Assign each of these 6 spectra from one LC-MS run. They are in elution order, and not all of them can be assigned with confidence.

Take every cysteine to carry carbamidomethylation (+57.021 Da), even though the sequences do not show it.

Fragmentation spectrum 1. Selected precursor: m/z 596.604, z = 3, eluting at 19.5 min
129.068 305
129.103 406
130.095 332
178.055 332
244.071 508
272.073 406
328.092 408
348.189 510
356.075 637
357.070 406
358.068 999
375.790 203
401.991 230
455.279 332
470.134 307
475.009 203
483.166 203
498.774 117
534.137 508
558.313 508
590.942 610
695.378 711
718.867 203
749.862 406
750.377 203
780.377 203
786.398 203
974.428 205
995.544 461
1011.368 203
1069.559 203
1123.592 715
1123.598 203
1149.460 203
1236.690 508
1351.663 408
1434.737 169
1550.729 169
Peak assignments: {"y(3) +NSK": 348.189, "y(6) +HPI": 695.378, "y(10)": 1123.592, "y(11) +L": 1236.690, "y(13)++ +M[+15.9949]D": 749.862, "y(1)-H2O": 129.103, "y(13)-CH4SO": 1434.737, "b(2)-H2O": 272.073, "b(4)-H2O": 534.137, "p-NH3+++": 590.942}
Rank 1: ECM[+15.9949]DLEGNKHPINSK
Confidence in the match: 0.90
Mods: oxidation on M3
Backbone bonds with an ion: 5 of 14
Protein match: Beta-microseminoprotein (MSMB, Q3I204)
Position in protein: 17-31

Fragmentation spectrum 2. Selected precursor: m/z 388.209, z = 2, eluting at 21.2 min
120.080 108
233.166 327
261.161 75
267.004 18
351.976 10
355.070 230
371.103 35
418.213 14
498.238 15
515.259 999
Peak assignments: {"y(5)": 515.259, "b(2) +FL": 261.161, "y(5)-NH3": 498.238, "a(2)": 233.166, "imm(F)": 120.080}
Rank 1: FLAPDGR
Confidence in the match: 0.50

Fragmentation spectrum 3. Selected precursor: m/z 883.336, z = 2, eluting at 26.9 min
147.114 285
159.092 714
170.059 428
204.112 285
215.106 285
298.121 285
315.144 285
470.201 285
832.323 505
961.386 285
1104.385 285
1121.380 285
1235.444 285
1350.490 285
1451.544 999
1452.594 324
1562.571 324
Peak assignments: {"y(1) +K": 147.114, "y(3) +CY": 470.201, "y(6) +TCT": 832.323, "y(7) +E": 961.386, "y(9) +NC": 1235.444, "y(10) +D": 1350.490, "y(11) +T": 1451.544, "b(2) +WQ": 315.144, "y(8)-NH3": 1104.385, "y(12)-NH3": 1562.571, "b(2)-NH3": 298.121, "imm(W)": 159.092}
Rank 1: WQTDNCETCTCYK
Confidence in the match: 0.99
Mods: only the fixed ones
Backbone bonds with an ion: 7 of 12
Protein match: Beta-microseminoprotein (MSMB, Q3I204)
Position in protein: 32-44

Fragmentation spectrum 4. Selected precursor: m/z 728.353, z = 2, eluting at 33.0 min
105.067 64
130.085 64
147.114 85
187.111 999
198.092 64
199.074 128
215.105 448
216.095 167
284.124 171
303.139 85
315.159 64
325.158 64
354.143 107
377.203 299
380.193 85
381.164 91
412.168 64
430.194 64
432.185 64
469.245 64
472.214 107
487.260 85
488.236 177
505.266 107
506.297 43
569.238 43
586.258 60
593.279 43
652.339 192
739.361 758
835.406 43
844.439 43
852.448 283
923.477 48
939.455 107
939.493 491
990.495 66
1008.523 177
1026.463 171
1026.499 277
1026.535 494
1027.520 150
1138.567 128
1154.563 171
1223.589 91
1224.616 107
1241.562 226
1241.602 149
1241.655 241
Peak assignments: {"y(1) +K": 147.114, "y(3) +TE": 377.203, "y(4) +Q": 505.266, "y(5) +F": 652.339, "y(6) +S": 739.361, "y(7) +I": 852.448, "y(8) +S": 939.493, "y(9) +S": 1026.499, "y(10) +Q": 1154.563, "y(11) +S": 1241.602, "b(2) +DV": 215.105, "b(4) +SQ": 430.194, "y(1)-NH3": 130.085, "y(4)-H2O": 487.260, "y(4)-NH3": 488.236, "y(7)-NH3": 835.406, "y(11)-H2O": 1223.589, "b(3)-H2O": 284.124, "b(6)-H2O": 586.258, "a(2)": 187.111}
Rank 1: DVSQSSISFQTEK
Confidence in the match: 0.99
Mods: none
Backbone bonds with an ion: 10 of 12

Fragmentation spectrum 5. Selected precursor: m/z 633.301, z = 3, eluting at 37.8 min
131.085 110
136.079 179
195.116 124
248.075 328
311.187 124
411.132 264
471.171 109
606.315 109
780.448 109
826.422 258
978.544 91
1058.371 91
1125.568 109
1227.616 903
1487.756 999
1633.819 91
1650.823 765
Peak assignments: {"y(11)": 1227.616, "y(13) +FI": 1487.756, "y(14) +Y": 1650.823, "b(3) +SCY": 411.132, "y(14)-NH3": 1633.819, "int(CYF)": 471.171}
Rank 1: SCYFIPNERVPGDSTR
Confidence in the match: 0.60

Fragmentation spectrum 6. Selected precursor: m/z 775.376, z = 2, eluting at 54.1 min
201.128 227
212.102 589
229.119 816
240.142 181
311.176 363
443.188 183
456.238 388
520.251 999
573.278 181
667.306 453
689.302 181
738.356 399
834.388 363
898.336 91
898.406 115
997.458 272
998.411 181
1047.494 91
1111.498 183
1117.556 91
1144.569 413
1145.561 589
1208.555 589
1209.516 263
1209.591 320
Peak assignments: {"y(4)": 520.251, "y(6) +AF": 738.356, "y(8) +VC": 997.458, "y(9) +N": 1111.498, "y(10) +P": 1208.555, "b(2) +DL": 229.119, "y(7)-CH4SO": 834.388, "a(2)": 201.128, "int(PNV)": 311.176}
Rank 1: DLLPNVCAFPM[+15.9949]EK
Confidence in the match: 0.99
Mods: oxidation on M11
Backbone bonds with an ion: 6 of 12
Protein match: SPINT3 isoform 1 (SPINT3, A0A6D2WI68)
Position in protein: 30-42

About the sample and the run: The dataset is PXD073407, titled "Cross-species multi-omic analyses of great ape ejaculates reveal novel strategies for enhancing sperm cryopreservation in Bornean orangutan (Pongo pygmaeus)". Organisms in this study: Pan troglodytes and Pongo pygmaeus. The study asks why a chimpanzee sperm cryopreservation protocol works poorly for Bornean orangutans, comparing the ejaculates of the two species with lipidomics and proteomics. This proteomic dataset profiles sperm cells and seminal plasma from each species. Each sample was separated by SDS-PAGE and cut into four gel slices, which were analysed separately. Proteins were subjected to digestion with trypsin. Measurements were performed with Orbitrap Fusion as the instrument.